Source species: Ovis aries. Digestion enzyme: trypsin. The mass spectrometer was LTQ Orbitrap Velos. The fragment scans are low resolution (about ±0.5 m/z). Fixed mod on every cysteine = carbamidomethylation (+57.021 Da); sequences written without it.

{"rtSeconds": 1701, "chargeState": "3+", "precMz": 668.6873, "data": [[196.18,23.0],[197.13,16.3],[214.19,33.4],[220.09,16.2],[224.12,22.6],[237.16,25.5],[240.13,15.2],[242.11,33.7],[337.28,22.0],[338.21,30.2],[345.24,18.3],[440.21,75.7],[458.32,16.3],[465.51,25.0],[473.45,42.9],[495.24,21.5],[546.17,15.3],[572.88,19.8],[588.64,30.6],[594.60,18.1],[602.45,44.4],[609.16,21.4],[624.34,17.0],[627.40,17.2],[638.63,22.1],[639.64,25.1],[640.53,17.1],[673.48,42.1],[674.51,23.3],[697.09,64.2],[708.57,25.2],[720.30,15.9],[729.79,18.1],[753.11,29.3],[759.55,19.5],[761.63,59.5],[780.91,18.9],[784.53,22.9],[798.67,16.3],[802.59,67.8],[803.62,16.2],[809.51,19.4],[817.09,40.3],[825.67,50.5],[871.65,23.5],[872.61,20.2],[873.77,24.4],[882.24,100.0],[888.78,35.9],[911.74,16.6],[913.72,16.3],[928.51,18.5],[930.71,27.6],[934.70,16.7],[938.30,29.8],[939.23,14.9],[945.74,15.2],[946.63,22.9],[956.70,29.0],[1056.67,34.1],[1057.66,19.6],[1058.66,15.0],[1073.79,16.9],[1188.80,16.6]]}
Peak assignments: 345.24 (y(3) +VAR), 473.45 (y(4) +K), 602.45 (y(5) +E), 673.48 (y(6) +A), 802.59 (y(7) +E), 930.71 (y(8) +K), 697.09 (y(12)^2), 761.63 (y(13)^2 +E), 825.67 (y(14)^2 +Q), 882.24 (y(15)^2 +L), 588.64 (y(15)^3), 242.11 (b(2) +QI), 946.63 (b(8)), 784.53 (y(7)-H2O), 928.51 (b(8)-H2O), 214.19 (a(2)), 337.28 (b(3)-H2O or y(6)^2), 674.51 (y(6)+i), 803.62 (y(7)+i)
Top candidate: QILQENYGQKEAEKVAR [99%]
Mods: none | Formula: C86H142N26O29 | Precursor mass error: -1.8 ppm | Bonds covered: 11 of 16 | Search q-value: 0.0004 | Neutral mass: 2003.040 Da